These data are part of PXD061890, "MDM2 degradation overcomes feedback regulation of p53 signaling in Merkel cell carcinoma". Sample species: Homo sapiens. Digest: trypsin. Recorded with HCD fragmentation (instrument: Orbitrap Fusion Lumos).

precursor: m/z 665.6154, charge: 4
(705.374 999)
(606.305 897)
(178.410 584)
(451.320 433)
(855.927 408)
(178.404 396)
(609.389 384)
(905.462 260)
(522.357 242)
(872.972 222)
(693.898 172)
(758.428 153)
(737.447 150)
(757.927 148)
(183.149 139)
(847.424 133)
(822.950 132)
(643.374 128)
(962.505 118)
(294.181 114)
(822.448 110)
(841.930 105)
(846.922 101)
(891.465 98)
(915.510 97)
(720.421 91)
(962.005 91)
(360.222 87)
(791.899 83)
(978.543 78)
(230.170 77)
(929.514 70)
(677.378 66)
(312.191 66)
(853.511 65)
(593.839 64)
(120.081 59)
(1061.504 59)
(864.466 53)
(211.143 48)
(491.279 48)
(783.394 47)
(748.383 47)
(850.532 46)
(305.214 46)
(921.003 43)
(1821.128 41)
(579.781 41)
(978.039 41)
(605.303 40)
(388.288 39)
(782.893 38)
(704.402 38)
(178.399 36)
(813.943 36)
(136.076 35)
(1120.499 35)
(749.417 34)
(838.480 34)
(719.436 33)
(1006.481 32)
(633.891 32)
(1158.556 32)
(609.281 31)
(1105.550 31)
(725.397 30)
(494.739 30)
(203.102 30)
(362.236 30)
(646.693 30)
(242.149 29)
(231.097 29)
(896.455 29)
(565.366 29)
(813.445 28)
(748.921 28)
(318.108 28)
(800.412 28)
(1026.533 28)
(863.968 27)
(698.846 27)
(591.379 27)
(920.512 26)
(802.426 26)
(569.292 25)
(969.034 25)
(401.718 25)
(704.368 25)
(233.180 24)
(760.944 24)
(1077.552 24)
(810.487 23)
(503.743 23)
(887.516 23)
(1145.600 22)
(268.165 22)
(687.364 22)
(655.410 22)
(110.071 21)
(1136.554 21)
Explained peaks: none
First choice: no reliable match